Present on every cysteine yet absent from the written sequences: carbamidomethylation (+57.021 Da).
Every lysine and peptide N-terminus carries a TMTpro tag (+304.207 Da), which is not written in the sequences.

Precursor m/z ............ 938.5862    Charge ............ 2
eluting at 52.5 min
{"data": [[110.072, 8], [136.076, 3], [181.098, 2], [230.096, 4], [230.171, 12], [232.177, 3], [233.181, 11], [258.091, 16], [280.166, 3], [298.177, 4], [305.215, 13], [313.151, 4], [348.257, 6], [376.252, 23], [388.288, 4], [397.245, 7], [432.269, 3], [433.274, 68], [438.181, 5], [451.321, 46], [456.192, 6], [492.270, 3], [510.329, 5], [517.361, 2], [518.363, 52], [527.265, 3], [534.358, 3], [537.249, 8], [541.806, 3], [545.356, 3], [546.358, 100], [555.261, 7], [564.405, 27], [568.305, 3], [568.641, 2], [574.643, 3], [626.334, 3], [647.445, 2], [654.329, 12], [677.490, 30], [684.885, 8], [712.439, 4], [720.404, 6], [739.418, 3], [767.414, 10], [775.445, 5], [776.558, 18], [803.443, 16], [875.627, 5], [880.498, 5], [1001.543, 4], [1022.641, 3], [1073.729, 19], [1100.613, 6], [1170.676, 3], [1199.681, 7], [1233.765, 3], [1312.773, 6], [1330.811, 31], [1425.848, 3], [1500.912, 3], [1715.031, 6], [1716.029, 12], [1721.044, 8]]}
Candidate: AGIPCPTVVLLK
Confidence: 99%
Lower-ranked matches: nothing close
PTMs: only the fixed ones; Molecular formula: C74[13C]14H152N16[15N]4O21S; Theoretical neutral mass: 1875.1513 Da; Error: +3.5 ppm; Explained intensity: 77%; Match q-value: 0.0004; Protein match: Serine/threonine-protein kinase RIO3 (RIOK3, O14730); Taxon: Homo sapiens
Explained peaks:
* 546.358 = b3
* 433.274 = b2
* 518.363 = a3
* 451.321 = y1
* 1330.811 = y9
* 677.490 = y3
* 564.405 = y2
* 376.252 = b1
* 1073.729 = y7
* 776.558 = y4
* 258.091 = int(PC)
* 803.443 = b5
* 305.215 = tag ion
* 654.329 = int(PCPTVV)
* 555.261 = int(PCPTV)
* 1199.681 = b9
* 397.245 = int(PTVV)
* 348.257 = a1
* 1100.613 = b8
* 1312.773 = b10
* 456.192 = int(PCPT)
* 875.627 = y5
* 775.445 = a5
* 510.329 = int(PTVVL)
* 1001.543 = b7
* 298.177 = int(PTV)
* 230.096 = int(PC-CO)
* 280.166 = int(PTV-H2O)
* 1233.765 = y8
* 1500.912 = y11
* 1425.848 = b11

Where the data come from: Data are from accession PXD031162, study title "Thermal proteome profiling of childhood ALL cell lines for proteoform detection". organism=Homo sapiens. Recorded for this sample: material: cells; health: childhood B cell precursor acute lymphoblastic leukemia; extract: soluble protein after heat treatment; fraction: 56. The digest was prepared with trypsin. Acquired on Q Exactive HF with HCD.